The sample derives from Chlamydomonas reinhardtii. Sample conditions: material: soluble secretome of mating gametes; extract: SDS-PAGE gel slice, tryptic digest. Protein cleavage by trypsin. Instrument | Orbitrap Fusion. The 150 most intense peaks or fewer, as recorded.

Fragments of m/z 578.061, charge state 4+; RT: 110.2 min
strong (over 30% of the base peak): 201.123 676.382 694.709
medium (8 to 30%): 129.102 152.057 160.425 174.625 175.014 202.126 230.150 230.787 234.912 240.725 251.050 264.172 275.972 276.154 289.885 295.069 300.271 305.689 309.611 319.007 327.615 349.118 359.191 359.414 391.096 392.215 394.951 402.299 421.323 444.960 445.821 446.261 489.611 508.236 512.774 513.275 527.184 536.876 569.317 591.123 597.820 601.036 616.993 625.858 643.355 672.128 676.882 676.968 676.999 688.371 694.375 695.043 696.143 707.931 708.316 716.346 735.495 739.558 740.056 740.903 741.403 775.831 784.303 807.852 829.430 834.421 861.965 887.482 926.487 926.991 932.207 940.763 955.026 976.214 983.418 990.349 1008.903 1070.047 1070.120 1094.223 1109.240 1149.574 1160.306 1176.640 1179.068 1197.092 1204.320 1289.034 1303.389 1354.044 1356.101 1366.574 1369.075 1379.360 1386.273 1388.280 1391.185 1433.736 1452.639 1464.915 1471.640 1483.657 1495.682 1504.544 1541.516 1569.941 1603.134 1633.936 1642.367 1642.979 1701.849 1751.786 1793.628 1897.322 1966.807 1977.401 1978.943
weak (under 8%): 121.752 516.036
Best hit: DITKEELETLLHNEVVGLEK (near certain, 99%)
Intensity explained: 28%
Bonds covered: 12 of 19
Organism: Chlamydomonas reinhardtii
Annotated peaks:
- 276.154: y_2
- 446.261: y_4
- 887.482: y_8
- 512.774: y_9^2
- 569.317: y_10^2
- 625.858: y_11^2
- 676.382: y_12^2
- 740.903: y_13^2
- 861.965: y_15^2
- 926.487: y_16^2
- 694.375: y_18^3
- 716.346: b_6
- 829.430: b_7
- 129.102: y_1-H2O
- 201.123: a_2
- 359.191: TKE internal
- 202.126: a_2 M+1
- 513.275: y_9^2 M+1
- 676.882: y_12^2 M+1
- 741.403: y_13^2 M+1
- 926.991: y_16^2 M+1